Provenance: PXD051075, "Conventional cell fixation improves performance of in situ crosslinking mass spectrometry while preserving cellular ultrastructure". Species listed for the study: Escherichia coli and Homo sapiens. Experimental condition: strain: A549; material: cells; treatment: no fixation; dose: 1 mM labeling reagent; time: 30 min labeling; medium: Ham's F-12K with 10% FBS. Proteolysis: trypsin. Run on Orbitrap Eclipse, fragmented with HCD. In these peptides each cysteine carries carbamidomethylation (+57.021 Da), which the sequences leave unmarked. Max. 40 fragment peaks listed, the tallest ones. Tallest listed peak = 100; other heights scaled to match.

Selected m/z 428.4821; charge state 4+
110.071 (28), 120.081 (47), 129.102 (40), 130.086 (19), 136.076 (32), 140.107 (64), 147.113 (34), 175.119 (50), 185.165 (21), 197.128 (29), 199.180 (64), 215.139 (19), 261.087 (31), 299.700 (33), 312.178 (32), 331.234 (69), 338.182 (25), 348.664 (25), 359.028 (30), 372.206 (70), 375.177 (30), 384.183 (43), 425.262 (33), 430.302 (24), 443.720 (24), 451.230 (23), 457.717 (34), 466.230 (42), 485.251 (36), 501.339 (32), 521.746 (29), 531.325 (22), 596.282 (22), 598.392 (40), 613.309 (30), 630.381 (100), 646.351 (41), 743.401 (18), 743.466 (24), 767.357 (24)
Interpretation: WREHSAFQAPAVK[Propionyl]K
Confidence in the match: 0.90
PTMs: propionylation on K13
Molecular formula: C79H119N23O20
Mass error: -0.5 ppm
Cleavages seen: 9 of 13
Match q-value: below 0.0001
From protein: Translocating chain-associated membrane protein 1 (TRAM1, Q15629)
Residues: 323-336
Neutral mass: 1709.899 Da
Stretches of unproven order: W1-S5
Assignments:
- immonium H, 110.071
- immonium F, 120.081
- y1-H2O, 129.102
- y1-NH3, 130.086
- y1, 147.113
- y5++, 299.700
- y2, 331.234
- b5++, 348.664
- b6-H2O++, 375.177
- b6++, 384.183
- y3, 430.302
- b7++, 457.717
- y4, 501.339
- b8++, 521.746
- y5, 598.392
- b6, 767.357